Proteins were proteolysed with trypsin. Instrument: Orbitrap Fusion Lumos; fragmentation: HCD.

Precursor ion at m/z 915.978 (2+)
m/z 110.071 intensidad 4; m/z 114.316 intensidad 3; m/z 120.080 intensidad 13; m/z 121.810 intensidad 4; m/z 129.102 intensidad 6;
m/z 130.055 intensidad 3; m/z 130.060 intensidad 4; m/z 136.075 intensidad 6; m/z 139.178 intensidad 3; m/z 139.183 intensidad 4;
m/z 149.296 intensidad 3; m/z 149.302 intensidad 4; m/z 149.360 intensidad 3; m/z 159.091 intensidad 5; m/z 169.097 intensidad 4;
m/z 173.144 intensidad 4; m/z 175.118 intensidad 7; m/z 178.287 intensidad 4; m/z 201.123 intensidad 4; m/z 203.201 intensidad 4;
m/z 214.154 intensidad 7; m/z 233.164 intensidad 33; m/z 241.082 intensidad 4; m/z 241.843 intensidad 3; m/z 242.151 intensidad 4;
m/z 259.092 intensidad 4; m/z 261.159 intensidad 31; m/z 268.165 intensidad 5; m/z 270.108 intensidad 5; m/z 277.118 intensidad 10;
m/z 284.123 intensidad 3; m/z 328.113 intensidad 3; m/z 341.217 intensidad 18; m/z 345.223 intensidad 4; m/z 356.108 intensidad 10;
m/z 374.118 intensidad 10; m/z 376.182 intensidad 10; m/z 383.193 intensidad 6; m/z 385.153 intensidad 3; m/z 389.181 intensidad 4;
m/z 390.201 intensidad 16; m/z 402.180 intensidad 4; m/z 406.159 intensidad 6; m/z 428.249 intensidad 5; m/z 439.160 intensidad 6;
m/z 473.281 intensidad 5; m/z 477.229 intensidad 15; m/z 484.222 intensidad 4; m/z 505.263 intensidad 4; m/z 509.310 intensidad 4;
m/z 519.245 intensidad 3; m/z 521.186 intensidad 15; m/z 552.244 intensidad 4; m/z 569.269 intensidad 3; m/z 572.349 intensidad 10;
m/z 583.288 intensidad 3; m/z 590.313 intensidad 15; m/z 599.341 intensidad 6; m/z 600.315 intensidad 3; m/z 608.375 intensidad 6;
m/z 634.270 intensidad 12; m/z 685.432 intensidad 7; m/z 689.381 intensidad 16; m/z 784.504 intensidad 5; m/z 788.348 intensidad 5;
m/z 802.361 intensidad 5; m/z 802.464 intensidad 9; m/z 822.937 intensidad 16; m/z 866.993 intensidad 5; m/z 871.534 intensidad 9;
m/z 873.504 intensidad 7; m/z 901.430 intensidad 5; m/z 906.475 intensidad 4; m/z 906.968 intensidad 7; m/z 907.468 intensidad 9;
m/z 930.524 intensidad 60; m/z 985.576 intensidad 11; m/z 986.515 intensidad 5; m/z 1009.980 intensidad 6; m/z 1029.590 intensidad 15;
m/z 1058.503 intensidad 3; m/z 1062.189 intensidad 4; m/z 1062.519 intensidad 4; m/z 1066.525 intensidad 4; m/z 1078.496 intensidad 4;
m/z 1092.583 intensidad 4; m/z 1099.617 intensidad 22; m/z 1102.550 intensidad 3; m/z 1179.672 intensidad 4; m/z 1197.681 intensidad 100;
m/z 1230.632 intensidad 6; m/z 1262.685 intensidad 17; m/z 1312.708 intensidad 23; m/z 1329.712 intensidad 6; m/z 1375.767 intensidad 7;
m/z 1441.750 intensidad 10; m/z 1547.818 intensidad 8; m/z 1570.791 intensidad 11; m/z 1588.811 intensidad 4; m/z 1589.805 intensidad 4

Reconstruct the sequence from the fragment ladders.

Precursor neutral mass is 1829.941 Da (m/z 915.978, charge state 2+).

y-ion ladder, read starting at the C-terminus, from H2O plus a proton (19.018):
y1 175.118: +156.100 = R
y3 345.223: +170.105 = possibly A + V, or G + L/I
y4 473.281: +128.058 = Q
y5 572.349: +99.068 = V
y6 685.432: +113.083 = L/I
y7 784.504: +99.072 = V
y8 871.534: +87.030 = S
y9 985.576: +114.042 = N
y10 1099.617: +114.041 = N
y11 1262.685: +163.068 = Y
y12 1375.767: +113.082 = L/I
y14 1547.818: +172.051 = possibly D + G
The gap from the last y ion to the whole peptide (MH+) is 283.13, which corresponds to possibly P + W

The steps fix {283.13}{172.051}LYNNSVLVQ{170.105}R, where a mass stands for residues that they leave open. Mass does not tell L from I, so L stands for either.

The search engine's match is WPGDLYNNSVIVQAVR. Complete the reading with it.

The gap of 283.13 is WP, calculated 283.132.
The gap of 172.051 is GD, calculated 172.048.
The gap of 170.105 is AV, calculated 170.106.
Whole peptide: calculated 1829.942 Da, measured 1829.941.

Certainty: confident, 99%
Marked peaks: y1 at 175.12, y3 at 345.22, y4 at 473.28, y5 at 572.35, y6 at 685.43, y7 at 784.50, y8 at 871.53, y9 at 985.58, y10 at 1099.62, y11 at 1262.69, y12 at 1375.77, y14 at 1547.82, y15++ at 822.94, b5 at 569.27, p-H2O++ at 906.97, p-NH3++ at 907.47, imm Y at 136.08, imm W at 159.09